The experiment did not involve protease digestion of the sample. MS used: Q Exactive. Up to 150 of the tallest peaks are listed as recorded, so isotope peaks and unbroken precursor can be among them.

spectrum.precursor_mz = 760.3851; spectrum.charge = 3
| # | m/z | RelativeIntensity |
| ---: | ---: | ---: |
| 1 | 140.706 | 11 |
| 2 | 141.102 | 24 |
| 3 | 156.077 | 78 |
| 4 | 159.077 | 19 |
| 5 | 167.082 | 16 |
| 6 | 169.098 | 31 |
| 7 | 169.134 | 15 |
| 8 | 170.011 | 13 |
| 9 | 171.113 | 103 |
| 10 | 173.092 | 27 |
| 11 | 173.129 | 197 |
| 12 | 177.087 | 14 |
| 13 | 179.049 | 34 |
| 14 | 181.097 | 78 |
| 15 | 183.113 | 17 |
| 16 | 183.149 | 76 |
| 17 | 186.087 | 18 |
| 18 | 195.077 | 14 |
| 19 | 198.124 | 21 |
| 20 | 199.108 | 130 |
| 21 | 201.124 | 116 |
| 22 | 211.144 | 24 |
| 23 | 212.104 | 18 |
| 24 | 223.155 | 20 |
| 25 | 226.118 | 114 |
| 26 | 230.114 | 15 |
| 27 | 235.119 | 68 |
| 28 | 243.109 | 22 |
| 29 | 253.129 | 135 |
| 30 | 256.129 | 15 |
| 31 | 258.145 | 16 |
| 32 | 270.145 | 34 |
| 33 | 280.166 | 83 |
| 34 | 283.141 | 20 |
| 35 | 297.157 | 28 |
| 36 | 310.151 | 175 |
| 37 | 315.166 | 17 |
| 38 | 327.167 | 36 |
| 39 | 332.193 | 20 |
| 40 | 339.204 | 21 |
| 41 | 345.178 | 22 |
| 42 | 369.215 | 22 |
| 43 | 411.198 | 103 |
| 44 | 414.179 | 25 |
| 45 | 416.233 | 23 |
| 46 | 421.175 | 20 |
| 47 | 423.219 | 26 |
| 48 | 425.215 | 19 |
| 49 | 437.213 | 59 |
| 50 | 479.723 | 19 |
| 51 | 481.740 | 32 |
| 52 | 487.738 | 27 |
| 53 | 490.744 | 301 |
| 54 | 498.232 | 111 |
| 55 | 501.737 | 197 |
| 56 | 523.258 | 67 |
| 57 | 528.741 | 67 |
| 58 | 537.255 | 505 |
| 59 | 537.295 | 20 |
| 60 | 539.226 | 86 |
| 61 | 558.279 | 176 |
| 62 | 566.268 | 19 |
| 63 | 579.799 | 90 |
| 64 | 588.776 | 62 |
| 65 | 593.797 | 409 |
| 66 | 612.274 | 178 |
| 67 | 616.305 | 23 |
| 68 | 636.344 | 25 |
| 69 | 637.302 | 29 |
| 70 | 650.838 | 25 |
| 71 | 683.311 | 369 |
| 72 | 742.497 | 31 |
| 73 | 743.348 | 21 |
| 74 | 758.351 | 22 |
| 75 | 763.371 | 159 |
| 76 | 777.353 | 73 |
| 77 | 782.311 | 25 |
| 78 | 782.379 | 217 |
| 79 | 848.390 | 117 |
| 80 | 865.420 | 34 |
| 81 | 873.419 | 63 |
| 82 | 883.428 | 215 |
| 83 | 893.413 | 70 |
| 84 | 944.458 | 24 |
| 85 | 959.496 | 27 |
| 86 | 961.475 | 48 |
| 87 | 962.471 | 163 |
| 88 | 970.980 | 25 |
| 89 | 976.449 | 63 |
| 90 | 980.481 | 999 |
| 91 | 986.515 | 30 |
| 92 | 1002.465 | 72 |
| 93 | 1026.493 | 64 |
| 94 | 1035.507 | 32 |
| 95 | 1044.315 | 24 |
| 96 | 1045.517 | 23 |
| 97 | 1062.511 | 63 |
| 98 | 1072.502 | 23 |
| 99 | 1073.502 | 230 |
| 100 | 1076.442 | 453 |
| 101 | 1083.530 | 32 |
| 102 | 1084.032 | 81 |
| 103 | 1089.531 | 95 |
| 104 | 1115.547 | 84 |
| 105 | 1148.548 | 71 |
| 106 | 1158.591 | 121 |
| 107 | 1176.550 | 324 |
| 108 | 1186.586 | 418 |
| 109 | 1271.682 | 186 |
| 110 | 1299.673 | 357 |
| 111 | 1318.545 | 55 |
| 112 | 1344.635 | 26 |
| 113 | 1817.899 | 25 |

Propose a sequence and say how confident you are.
IPQAERYQEALPTVANSTGPH
Estimated probability: 0.99
Runners-up: none in contention

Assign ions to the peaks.
| m/z | ion |
|---|---|
| 156.077 | y1 |
| 159.077 | internal TG |
| 171.113 | internal VA |
| 173.129 | internal TV-CO |
| 181.097 | internal PT-H2O |
| 183.113 | internal TV-H2O |
| 183.149 | a2 |
| 186.087 | internal AN |
| 198.124 | internal PQ-CO |
| 199.108 | internal PT |
| 201.124 | internal TV |
| 211.144 | b2 |
| 226.118 | internal PQ |
| 235.119 | y2-H2O |
| 253.129 | y2 |
| 256.129 | internal TGP |
| 297.157 | internal PQA |
| 310.151 | y3 |
| 339.204 | b3 |
| 369.215 | internal PTVA |
| 411.198 | y4 |
| 421.175 | internal YQE |
| 481.740 | y10-H2O 2+ |
| 490.744 | y10 2+ |
| 498.232 | y5 |
| 558.279 | b9 2+ |
| 593.797 | b10 2+ |
| 612.274 | y6 |
| 683.311 | y7 |
| 782.379 | y8 |
| 865.420 | y9-H2O |
| 883.428 | y9 |
| 962.471 | y10-H2O |
| 970.980 | y18 2+ |
| 980.481 | y10 |
| 986.515 | b8 |
| 1026.493 | y19-NH3 2+ |
| 1083.530 | y20 2+ |
| 1115.547 | b9 |
| 1158.591 | a10 |
| 1186.586 | b10 |
| 1271.682 | a11 |
| 1299.673 | b11 |

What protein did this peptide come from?
Catenin delta-1 (Ctnnd1, P30999, Mus musculus), residues 594 to 614 (shared; other genes: 2).

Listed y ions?
y1, y2, y3, y4, y5, y6, y7, y8, y9, y10, y18 and y20.

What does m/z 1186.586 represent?
The annotation at m/z 1186.586 is b10, which stands for the first 10 residues (IPQAERYQEA), charge 1+.